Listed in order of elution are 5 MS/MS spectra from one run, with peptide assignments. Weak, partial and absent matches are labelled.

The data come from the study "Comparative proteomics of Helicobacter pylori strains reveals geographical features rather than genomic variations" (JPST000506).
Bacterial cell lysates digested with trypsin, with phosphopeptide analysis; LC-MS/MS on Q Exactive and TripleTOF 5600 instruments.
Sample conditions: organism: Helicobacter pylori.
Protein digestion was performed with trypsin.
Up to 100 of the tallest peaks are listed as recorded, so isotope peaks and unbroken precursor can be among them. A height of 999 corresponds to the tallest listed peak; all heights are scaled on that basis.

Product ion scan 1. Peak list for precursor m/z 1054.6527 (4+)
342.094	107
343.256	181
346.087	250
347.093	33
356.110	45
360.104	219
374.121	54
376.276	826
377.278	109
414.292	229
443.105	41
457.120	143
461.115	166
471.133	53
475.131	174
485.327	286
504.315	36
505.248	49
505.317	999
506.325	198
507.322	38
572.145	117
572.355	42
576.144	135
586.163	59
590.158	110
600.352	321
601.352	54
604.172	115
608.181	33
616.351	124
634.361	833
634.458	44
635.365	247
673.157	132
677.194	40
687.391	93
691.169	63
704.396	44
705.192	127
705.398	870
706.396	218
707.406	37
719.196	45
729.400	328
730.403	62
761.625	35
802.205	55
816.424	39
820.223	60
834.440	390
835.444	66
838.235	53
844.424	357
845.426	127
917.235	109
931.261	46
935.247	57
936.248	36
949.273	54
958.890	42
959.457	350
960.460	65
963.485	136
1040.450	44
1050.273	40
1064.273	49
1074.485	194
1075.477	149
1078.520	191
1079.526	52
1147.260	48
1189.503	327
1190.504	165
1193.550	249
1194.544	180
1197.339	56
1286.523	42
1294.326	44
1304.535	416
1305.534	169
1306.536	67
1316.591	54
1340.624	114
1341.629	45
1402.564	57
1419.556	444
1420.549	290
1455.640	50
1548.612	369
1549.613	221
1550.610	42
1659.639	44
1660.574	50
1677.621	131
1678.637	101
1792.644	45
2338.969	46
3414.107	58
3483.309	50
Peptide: unknown

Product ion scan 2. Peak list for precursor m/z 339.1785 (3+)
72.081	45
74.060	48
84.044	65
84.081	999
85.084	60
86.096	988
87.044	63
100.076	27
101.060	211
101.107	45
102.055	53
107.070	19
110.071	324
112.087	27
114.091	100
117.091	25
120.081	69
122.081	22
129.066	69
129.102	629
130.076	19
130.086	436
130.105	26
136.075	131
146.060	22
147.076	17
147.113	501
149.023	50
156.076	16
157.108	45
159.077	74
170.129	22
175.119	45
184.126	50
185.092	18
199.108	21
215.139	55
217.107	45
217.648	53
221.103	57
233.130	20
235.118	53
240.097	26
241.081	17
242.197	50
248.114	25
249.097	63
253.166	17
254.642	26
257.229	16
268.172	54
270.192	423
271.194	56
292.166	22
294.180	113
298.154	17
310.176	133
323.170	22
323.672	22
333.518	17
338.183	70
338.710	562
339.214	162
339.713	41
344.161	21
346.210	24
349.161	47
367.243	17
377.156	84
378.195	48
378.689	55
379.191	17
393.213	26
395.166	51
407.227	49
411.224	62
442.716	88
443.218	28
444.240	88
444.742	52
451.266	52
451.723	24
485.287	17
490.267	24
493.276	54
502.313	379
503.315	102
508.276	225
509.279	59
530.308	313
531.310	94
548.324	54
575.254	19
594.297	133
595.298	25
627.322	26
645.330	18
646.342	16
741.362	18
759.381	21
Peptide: IEQHPTYK
ID confidence: very high
What each peak is:
mz,ion
147.11,y1
74.06,y1++
310.18,y2
411.22,y3
508.28,y4
254.64,y4++
645.33,y5
323.17,y5++
451.72,y7++
129.10,y1-H2O
130.09,y1-NH3
292.17,y2-H2O
147.08,y2-NH3++
393.21,y3-H2O
490.27,y4-H2O
627.32,y5-H2O
378.20,y6-H2O++
378.69,y6-NH3++
442.72,y7-H2O++
215.14,a2
377.16,int(EQH-H2O)
395.17,int(EQH)
84.04,E-H2O immonium
84.08,K-NH3 immonium
86.10,L/I immonium
101.11,K immonium
102.06,E immonium
110.07,H immonium
136.08,Y immonium
85.08,K-NH3 immonium isotope
130.11,y1-H2O isotope
379.19,y6-NH3++ isotope
443.22,y7-H2O++ isotope
509.28,y4 isotope

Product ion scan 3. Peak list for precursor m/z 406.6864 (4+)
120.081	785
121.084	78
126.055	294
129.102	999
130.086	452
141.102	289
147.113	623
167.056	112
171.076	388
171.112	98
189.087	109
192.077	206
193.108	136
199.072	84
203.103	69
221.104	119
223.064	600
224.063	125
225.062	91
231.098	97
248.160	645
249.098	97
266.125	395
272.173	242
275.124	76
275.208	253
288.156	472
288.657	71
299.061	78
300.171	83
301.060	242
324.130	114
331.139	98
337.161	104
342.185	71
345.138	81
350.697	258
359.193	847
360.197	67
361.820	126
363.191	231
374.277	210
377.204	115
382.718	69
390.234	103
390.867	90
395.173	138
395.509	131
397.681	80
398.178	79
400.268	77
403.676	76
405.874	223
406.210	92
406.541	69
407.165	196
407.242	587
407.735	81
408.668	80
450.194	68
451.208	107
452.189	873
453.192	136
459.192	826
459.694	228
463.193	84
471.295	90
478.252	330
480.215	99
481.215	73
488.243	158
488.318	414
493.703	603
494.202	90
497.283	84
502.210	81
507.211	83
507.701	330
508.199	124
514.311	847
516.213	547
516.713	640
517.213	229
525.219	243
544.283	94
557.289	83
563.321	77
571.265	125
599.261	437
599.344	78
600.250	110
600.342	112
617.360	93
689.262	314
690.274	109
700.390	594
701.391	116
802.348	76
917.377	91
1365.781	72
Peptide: ESSEHHLDNPTETK
ID confidence: high
What each peak is:
mz,ion
147.11,y1
248.16,y2
377.20,y3
478.25,y4
288.16,y5++
525.22,b9++
129.10,y1-H2O
130.09,y1-NH3
359.19,y3-H2O
557.29,y5-H2O
199.07,b2-H2O
689.26,b6-H2O
345.14,b6-H2O++
802.35,b7-H2O
917.38,b8-H2O
459.19,b8-H2O++
516.21,b9-H2O++
189.09,a2
288.66,y5++ isotope
360.20,y3-H2O isotope
459.69,b8-H2O++ isotope
516.71,b9-H2O++ isotope
517.21,b9-H2O++ 2nd isotope

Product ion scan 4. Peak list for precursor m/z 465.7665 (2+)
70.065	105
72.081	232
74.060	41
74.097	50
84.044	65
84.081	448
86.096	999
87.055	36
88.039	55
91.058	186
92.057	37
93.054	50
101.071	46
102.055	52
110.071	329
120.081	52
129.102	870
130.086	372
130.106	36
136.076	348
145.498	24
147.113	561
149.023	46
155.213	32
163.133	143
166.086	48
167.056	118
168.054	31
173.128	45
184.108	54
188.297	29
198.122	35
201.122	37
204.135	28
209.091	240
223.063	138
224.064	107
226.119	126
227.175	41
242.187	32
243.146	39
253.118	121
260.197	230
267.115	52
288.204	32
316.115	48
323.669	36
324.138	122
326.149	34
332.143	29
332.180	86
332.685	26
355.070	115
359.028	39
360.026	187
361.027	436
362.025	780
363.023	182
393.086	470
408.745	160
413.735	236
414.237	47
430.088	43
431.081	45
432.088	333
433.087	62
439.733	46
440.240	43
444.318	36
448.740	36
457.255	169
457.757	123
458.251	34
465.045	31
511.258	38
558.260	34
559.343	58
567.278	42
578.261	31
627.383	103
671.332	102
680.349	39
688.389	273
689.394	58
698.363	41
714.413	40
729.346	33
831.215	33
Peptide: NKEDAILK
ID confidence: very high
What each peak is:
mz,ion
147.11,y1
260.20,y2
444.32,y4
559.34,y5
688.39,y6
408.75,y7++
243.15,b2
558.26,b5
671.33,b6
129.10,y1-H2O
130.09,y1-NH3
242.19,y2-H2O
226.12,b2-NH3
87.06,a1
457.26,parent-NH3++
316.12,int(EDA)
84.04,E-H2O immonium
84.08,K-NH3 immonium
86.10,L/I immonium
88.04,D immonium
102.06,E immonium
130.11,y1-H2O isotope
457.76,parent-NH3++ isotope
689.39,y6 isotope

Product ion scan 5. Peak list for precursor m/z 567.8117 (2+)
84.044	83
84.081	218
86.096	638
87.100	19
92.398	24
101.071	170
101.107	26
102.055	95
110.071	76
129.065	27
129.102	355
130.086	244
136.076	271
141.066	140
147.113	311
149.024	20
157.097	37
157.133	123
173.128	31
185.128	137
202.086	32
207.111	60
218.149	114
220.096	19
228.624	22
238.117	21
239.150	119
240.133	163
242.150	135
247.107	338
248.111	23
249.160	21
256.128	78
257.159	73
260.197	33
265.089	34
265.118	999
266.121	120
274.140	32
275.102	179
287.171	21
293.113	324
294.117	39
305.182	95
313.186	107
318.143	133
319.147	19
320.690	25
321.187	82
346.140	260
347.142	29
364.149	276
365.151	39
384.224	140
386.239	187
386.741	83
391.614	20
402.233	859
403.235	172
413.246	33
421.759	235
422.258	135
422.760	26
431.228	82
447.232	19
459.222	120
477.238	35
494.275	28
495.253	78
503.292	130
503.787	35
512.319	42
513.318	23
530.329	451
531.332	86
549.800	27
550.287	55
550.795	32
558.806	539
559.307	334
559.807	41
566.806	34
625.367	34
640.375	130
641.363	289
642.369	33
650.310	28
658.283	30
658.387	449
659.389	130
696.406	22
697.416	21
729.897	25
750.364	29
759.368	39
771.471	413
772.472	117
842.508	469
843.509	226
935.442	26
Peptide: EYALQKPSAK
ID confidence: very high
What each peak is:
mz,ion
147.11,y1
218.15,y2
305.18,y3
402.23,y4
530.33,y5
658.39,y6
771.47,y7
386.24,y7++
842.51,y8
421.76,y8++
503.29,y9++
293.11,b2
364.15,b3
477.24,b4
129.10,y1-H2O
130.09,y1-NH3
287.17,y3-H2O
384.22,y4-H2O
512.32,y5-H2O
640.38,y6-H2O
641.36,y6-NH3
320.69,y6-H2O++
321.19,y6-NH3++
413.25,y8-NH3++
275.10,b2-H2O
346.14,b3-H2O
459.22,b4-H2O
102.06,a1
265.12,a2
558.81,parent-H2O++
157.13,int(AL-CO)
185.13,int(AL)
238.12,int(PSA-H2O)
242.15,int(LQ)
256.13,int(PSA)
257.16,int(QK)
313.19,int(ALQ)
84.04,E-H2O immonium
84.08,K-NH3 immonium
86.10,L/I immonium
101.07,Q immonium
101.11,K immonium
136.08,Y immonium
87.10,L/I immonium isotope
266.12,a2 isotope
294.12,b2 isotope
347.14,b3-H2O isotope
365.15,b3 isotope
386.74,y7++ isotope
403.24,y4 isotope
422.26,y8++ isotope
422.76,y8++ 2nd isotope
513.32,y5-H2O isotope
531.33,y5 isotope
559.31,parent-H2O++ isotope
559.81,parent-H2O++ 2nd isotope
642.37,y6-NH3 isotope
659.39,y6 isotope
772.47,y7 isotope
843.51,y8 isotope